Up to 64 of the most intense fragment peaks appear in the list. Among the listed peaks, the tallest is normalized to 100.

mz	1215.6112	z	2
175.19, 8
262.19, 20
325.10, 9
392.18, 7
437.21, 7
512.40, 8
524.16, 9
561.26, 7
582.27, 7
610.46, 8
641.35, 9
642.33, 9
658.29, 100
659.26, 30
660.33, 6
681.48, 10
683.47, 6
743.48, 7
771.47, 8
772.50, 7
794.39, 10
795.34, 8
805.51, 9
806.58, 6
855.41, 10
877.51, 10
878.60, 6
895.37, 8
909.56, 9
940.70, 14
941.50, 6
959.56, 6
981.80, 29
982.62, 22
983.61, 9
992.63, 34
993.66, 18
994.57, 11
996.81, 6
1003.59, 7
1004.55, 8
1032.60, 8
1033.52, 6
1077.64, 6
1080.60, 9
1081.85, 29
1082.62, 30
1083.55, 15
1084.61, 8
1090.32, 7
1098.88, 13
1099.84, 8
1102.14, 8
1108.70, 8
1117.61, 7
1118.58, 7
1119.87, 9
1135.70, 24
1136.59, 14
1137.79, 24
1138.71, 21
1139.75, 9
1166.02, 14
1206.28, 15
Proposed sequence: VPAGVQELTHCPDTPLLPPSDSR selected as M+1 - fairly high, 90%
Protein match: Isoform 6 of Ankyrin repeat and KH domain-containing protein 1 (ANKHD1, Q8IWZ3-6)
Annotated peaks: [(175.19, "y1"), (262.19, "y2"), (325.10, "b4"), (561.26, "y5"), (641.35, "y6-NH3"), (658.29, "y6"), (659.26, "y6+i"), (681.48, "b7"), (771.47, "y7"), (794.39, "b8"), (877.51, "b9-H2O"), (895.37, "b9"), (981.80, "y9"), (982.62, "y9+i"), (1003.59, "y18²⁺"), (1004.55, "a10"), (1032.60, "b10"), (1033.52, "b10+i"), (1081.85, "y20²⁺"), (1082.62, "y10"), (1083.55, "y10+i"), (1117.61, "b11-H2O"), (1135.70, "b11"), (1136.59, "b11+i"), (1206.28, "parent-H2O²⁺")]

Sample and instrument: The origin of the sample is Homo sapiens. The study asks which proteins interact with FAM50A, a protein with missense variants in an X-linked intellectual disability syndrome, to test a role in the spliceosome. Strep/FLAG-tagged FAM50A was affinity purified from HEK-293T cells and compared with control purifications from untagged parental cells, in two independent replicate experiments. The sample: strain: HEK-293T/17; material: cells, whole-cell extract; extract: streptavidin affinity purification, on-bead tryptic digest. The proteins were cleaved with trypsin. Tandem mass spectra were obtained on Orbitrap Fusion by means of HCD fragmentation. Fragment tolerance: 0.5 m/z.